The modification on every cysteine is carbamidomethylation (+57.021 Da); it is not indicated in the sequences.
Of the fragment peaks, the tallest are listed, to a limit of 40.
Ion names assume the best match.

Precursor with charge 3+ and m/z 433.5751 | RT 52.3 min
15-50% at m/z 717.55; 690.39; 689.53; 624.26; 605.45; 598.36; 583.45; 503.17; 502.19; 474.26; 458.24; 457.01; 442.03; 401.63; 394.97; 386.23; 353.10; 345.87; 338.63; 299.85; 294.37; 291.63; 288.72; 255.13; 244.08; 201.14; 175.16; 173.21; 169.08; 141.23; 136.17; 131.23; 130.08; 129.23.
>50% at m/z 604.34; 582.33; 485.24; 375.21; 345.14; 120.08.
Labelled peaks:
y1 +R 175.16
y3 +NP 386.23
y4 +V 485.24
y5 +P 582.33
y5^2 291.63
b5 604.34
y2-NH3 255.13
F immonium 120.08
y5 iso1 583.45
Interpretation: FRGWGLPVNPR (confident)
Chemical formula: C61H91N19O13; Explained intensity: 37%; Bond coverage: 5 of 10; Source protein: DNA ligase (ligA, A9VWA4); Residues: 261-271; Measured neutral mass: 1297.703 Da; Residues whose order the peaks leave open: F1-G5, N9-P10

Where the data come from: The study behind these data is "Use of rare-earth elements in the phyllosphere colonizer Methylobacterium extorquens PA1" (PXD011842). The sample was prepared from Methylorubrum extorquens PA1. Protease for the digest: trypsin. The instrument in this experiment was Orbitrap Fusion; ions were fragmented by HCD. Low-resolution MS/MS; allow 0.5 m/z on fragment masses.